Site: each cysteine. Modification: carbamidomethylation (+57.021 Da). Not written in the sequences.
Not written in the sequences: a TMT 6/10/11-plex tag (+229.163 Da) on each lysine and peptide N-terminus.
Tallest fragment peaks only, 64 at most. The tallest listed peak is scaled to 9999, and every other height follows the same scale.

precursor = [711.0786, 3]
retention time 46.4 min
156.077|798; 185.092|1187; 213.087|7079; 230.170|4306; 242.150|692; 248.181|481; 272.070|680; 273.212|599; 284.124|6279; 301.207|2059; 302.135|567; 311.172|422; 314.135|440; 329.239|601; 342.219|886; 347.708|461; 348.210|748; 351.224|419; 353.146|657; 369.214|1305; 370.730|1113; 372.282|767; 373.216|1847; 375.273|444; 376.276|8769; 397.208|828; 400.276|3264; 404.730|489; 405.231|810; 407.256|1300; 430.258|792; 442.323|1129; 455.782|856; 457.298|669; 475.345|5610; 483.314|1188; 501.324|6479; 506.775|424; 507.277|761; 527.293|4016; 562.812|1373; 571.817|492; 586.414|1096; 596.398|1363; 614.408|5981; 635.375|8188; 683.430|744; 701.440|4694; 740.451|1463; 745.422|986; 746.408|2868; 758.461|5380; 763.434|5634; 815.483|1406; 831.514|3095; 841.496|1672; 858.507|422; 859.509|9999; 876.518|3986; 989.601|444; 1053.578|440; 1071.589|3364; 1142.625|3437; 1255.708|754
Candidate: AVTISGTPDAIIQCVK - 99%
Mods: only the fixed ones | Monoisotopic mass: 2130.2124 Da | Error: +0.7 ppm | Share of listed intensity explained: 81% | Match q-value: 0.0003 | Measured neutral mass: 2130.214 Da | Stretches of unproven order: P8-D9
What each peak is: 859.509 = b7 | 376.276 = y1 | 635.375 = y3 | 213.087 = internal PD | 501.324 = b3 | 284.124 = internal PDA | 614.408 = b4 | 763.434 = y4 | 475.345 = y2 | 758.461 = b6 | 701.440 = b5 | 230.170 = intact tag | 876.518 = y5 | 1142.625 = b10 | 1071.589 = b9 | 400.276 = b2 | 831.514 = a7 | 746.408 = y4-17 | 301.207 = b1 | 841.496 = b7-18 | 740.451 = b6-18 | 596.398 = b4-18 | 483.314 = b3-18 | 185.092 = internal PD-28 | 586.414 = a4 | 745.422 = y4-18 | 397.208 = internal PDAI | 372.282 = a2 | 1255.708 = b11 | 683.430 = b5-18 | 242.150 = internal IQ | 273.212 = a1 | 989.601 = y6 | 314.135 = internal TPD | 1053.578 = b9-18

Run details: Material from Rattus norvegicus was analysed. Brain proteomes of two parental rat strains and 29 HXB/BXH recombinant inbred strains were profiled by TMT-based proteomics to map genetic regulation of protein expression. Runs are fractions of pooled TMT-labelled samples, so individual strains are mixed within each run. The sample: material: whole brain. Cleavage enzyme: trypsin. Instrument: Orbitrap Fusion; fragmentation: HCD.